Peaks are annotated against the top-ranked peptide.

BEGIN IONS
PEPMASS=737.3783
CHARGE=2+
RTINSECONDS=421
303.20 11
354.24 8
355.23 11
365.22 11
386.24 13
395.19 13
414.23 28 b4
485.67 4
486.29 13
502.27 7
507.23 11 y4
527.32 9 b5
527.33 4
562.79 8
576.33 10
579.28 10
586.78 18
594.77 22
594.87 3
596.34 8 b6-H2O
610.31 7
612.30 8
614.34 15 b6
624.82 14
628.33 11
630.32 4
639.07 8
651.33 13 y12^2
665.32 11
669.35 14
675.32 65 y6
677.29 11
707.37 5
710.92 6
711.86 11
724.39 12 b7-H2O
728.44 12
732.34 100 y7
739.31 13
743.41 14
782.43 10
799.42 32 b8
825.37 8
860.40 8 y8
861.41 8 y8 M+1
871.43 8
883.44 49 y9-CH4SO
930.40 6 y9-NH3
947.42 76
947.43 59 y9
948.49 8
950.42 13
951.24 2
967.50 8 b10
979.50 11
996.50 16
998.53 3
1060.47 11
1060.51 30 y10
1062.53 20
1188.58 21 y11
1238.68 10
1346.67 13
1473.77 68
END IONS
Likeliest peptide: TALQLSQGPAGQM[Oxidation]R
Certainty: very high, 99%
Chemical formula: C60H104N20O21S; Monoisotopic mass: 1472.7406 Da; Mass error: +1.0 ppm; Intensity explained: 45%; Bond coverage: 8 of 13

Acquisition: Proteins were cut into peptides with trypsin.